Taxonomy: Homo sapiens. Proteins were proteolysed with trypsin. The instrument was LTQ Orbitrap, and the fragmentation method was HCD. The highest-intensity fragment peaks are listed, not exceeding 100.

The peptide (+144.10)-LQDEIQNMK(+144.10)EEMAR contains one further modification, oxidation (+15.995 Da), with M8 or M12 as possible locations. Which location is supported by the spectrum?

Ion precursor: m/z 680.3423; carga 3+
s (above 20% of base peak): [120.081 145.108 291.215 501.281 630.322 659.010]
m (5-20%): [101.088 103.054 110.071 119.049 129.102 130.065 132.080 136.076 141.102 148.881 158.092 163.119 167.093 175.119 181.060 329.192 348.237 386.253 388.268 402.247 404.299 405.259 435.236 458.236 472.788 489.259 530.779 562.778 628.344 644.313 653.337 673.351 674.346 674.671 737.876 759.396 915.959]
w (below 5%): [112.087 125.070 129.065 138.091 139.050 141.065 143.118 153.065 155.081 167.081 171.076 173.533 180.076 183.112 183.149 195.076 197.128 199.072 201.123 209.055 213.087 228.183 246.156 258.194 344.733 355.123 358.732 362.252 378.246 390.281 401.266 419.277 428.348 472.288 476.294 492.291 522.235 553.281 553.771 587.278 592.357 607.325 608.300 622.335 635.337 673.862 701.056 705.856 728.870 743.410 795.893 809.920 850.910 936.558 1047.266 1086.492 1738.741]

The observation of y4 at 522.235 and b10++ at 759.396 is consistent with M12 and inconsistent with M8. Answer: M12 ((+144.10)-LQDEIQNMK(+144.10)EEM(+15.99)AR).

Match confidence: 0.95
Ion assignments: 659.010 = parent-CH4SO+++, 501.281 = b3, 630.322 = b4, 145.108 = tag ion, 175.119 = y1, 458.236 = y4-CH4SO, 158.092 = y1-NH3, 674.671 = parent-NH3+++, 329.192 = y3-CH4SO, 674.346 = parent-H2O+++, 759.396 = b10++, 386.253 = b2, 112.087 = imm. R-NH3, 246.156 = y2, 743.410 = b5, 587.278 = y5-CH4SO, 258.194 = b1, 522.235 = y4